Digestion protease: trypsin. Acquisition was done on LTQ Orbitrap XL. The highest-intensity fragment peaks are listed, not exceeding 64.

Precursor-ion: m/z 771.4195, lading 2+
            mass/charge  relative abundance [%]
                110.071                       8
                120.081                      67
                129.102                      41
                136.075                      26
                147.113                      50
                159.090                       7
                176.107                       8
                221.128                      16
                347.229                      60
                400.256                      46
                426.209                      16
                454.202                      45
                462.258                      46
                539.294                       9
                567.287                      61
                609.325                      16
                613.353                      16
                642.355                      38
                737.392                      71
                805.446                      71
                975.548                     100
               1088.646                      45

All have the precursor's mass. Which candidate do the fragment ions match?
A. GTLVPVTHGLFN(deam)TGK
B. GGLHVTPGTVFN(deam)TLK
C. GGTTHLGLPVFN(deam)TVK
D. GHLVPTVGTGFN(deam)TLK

GGTTHLGLPVFN(deam)TVK, labeled C.

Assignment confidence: 0.99
Assigned peaks:
- y9, 975.55
- y7, 805.45
- b8, 737.39
- imm. F, 120.08
- b6, 567.29
- y3, 347.23
- y1, 147.11
- y4, 462.26
- b5, 454.20
- y10, 1088.65
- y1-H2O, 129.10
- y11++, 613.35
- y5, 609.33
- a5, 426.21
- a6, 539.29
- imm. H, 110.07